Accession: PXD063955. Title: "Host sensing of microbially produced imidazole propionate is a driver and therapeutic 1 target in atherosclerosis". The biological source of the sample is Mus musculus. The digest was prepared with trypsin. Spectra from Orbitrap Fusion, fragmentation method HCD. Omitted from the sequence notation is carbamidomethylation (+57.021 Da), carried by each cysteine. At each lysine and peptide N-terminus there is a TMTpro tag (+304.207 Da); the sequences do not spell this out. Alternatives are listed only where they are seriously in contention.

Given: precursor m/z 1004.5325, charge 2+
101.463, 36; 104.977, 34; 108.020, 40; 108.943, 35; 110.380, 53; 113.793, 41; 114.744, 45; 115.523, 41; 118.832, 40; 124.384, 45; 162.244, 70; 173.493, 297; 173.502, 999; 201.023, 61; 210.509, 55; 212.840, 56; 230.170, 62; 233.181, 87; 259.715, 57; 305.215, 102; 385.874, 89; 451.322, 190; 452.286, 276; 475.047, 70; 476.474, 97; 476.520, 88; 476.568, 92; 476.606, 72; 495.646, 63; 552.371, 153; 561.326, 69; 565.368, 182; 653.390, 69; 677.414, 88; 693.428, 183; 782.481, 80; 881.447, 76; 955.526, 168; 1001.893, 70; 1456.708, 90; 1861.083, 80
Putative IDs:
#1 FIQFDQEEDTK (99%)
Molecular formula: C78[13C]14H140N16[15N]4O29
Calculated monoisotopic mass: 2007.0446 Da
Precursor mass error: +2.9 ppm
Intensity explained: 29%
Cleavages seen: 6 of 10
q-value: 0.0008
Taxon: Mus musculus
Observed mass: 2007.050 Da
Order taken from the database: F4-D5, Q6-D9
Fragment matches: 452.286 is b1, 451.322 is y1, 693.428 is b3, 565.368 is b2, 955.526 is b5, 552.371 is y2, 305.215 is intact tag, 1456.708 is b9